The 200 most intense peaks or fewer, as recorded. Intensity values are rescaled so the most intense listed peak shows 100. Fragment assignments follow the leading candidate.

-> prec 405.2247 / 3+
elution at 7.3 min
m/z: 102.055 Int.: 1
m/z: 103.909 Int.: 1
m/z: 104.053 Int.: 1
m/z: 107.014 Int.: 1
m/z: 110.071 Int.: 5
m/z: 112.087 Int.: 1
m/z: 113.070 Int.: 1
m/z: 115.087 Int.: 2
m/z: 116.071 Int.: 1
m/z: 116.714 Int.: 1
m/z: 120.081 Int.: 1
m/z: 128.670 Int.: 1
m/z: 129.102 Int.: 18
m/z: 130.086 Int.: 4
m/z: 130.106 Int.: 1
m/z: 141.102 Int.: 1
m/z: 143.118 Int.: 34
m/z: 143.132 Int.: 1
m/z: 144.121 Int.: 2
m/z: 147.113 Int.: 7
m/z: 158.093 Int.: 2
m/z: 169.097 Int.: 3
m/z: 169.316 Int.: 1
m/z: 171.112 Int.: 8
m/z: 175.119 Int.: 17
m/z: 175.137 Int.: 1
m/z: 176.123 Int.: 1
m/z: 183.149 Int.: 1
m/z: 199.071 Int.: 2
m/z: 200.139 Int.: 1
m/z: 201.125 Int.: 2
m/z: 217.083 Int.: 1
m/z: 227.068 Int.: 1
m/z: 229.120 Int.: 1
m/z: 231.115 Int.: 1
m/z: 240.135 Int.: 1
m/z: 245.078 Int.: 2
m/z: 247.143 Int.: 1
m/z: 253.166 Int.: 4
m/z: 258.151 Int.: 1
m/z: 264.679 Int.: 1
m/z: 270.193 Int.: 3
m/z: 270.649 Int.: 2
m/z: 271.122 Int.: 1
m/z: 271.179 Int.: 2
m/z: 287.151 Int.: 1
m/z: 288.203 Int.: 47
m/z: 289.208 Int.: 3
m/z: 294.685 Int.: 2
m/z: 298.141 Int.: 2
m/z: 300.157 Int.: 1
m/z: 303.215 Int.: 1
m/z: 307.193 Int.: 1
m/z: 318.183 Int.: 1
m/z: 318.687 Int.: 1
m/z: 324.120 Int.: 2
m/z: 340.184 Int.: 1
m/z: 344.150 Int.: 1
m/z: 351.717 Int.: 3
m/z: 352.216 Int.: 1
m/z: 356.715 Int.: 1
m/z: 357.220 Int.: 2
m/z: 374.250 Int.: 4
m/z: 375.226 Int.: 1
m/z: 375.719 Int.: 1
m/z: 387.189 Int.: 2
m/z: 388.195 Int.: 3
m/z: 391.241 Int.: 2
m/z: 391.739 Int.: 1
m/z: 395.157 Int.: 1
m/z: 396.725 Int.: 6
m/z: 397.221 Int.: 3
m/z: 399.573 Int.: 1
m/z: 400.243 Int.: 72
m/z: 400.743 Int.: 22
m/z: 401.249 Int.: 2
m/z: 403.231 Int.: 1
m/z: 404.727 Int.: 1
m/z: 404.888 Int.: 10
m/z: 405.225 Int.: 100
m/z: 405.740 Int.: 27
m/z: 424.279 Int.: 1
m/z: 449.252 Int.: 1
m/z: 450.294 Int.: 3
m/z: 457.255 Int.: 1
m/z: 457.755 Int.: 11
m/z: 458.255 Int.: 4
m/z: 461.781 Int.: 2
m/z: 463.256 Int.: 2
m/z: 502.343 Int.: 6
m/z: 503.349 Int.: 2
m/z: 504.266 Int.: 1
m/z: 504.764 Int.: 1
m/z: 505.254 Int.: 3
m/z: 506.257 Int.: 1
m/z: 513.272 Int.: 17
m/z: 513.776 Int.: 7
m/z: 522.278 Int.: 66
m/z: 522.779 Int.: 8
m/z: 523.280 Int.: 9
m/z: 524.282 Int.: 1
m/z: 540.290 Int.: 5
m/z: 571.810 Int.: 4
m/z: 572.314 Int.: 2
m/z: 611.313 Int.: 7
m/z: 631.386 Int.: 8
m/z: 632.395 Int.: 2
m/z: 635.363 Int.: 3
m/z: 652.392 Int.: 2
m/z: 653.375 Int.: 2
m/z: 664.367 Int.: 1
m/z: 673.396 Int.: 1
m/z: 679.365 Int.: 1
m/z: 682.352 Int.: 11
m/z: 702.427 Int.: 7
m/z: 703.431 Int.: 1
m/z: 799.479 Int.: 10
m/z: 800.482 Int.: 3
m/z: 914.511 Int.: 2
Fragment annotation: 102.055 is immonium E, 112.087 is immonium R-NH3, 141.102 is int. PA-CO, 143.118 is a(2), 144.121 is a(2) isotope, 158.093 is y(1)-NH3, 169.097 is int. PA, 171.112 is b(2), 175.119 is y(1), 176.123 is y(1) isotope, 200.139 is int. KA, 201.125 is int. VE-CO, 217.083 is int. ED-CO, 227.068 is int. ED-H2O, 229.120 is int. VE, 245.078 is int. ED, 298.141 is int. PAE, 300.157 is b(3), 303.215 is y(2), 307.193 is y(5)-H2O^2+, 351.717 is y(6)^2+, 352.216 is y(6)^2+ isotope, 357.220 is y(3)-NH3, 374.250 is y(3), 391.241 is y(7)-H2O^2+, 391.739 is y(7)-H2O^2+ isotope, 400.243 is y(7)^2+, 400.743 is y(7)^2+ isotope, 405.225 is parent^3+, 457.755 is y(8)^2+, 458.255 is y(8)^2+ isotope, 502.343 is y(4), 503.349 is y(4) isotope, 513.272 is y(9)-H2O^2+, 513.776 is y(9)-H2O^2+ isotope, 522.278 is y(9)^2+, 522.779 is y(9)^2+ isotope, 523.280 is y(9)^2+ 2nd isotope, 571.810 is y(10)^2+, 572.314 is y(10)^2+ isotope, 631.386 is y(5), 632.395 is y(5) isotope, 702.427 is y(6), 703.431 is y(6) isotope, 799.479 is y(7), 800.482 is y(7) isotope, 914.511 is y(8)
Candidate: AVEDPAEKAKR
How sure: confident
Formula: C51H88N16O18; Calculated monoisotopic mass: 1212.6463 Da; Mass error: +5.0 ppm; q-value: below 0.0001; Taxon: Akkermansia muciniphila; Precursor neutral mass: 1212.652 Da

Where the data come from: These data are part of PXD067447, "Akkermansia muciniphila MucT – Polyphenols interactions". The sample was taken from Akkermansia muciniphila ATCC BAA-835. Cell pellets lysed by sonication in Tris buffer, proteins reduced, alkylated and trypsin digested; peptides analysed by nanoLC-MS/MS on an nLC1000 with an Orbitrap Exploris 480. Conditions of this sample: strain: MucT (ATCC BAA-835); material: cells; medium: basal medium; treatment: vehicle control; time: 12 h. Enzymatic digestion was performed using trypsin. Spectra from Orbitrap Exploris 480, fragmentation method HCD.